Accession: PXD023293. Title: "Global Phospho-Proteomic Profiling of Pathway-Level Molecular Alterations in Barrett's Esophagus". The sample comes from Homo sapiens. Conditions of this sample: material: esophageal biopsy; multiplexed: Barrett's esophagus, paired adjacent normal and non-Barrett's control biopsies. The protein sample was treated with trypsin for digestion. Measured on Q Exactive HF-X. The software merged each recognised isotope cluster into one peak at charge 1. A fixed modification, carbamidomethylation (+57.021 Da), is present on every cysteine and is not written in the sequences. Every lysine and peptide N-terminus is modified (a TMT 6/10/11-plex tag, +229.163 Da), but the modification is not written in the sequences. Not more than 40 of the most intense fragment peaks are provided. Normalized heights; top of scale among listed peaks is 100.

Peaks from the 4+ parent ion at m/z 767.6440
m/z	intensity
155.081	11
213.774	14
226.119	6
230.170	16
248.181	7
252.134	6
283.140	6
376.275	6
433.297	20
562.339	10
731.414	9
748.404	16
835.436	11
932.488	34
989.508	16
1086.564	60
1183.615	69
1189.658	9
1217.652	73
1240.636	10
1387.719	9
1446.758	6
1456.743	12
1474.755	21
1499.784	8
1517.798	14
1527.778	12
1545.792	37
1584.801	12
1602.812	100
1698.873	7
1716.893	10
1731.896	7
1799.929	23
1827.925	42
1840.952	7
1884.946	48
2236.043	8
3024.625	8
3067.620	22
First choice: GESGNKGEP[Oxidation]GSAGPQGPPGPSGEEGK
Chance of being right: 0.70
Also possible: anything else (0.30)
Measured neutral mass: 3066.547 Da
Annotated peaks: 155.081 -> int. GP, 226.119 -> int. PQ, 230.170 -> tag ion, 252.134 -> int. GPP, 283.140 -> int. GPQ, 376.275 -> y1+, 433.297 -> y2+, 562.339 -> y3+, 748.404 -> y5+, 835.436 -> y6+, 932.488 -> y7+, 989.508 -> y8+, 1086.564 -> y9+, 1183.615 -> y10+, 1189.658 -> a8+, 1217.652 -> b8+, 1240.636 -> y11+, 1387.719 -> b10+, 1446.758 -> a11+, 1456.743 -> b11-H2O+, 1474.755 -> b11+, 1517.798 -> a12+, 1527.778 -> b12-H2O+, 1545.792 -> b12+, 1584.801 -> b13-H2O+, 1602.812 -> b13+, 1799.929 -> a15+, 1827.925 -> b15+, 1884.946 -> b16+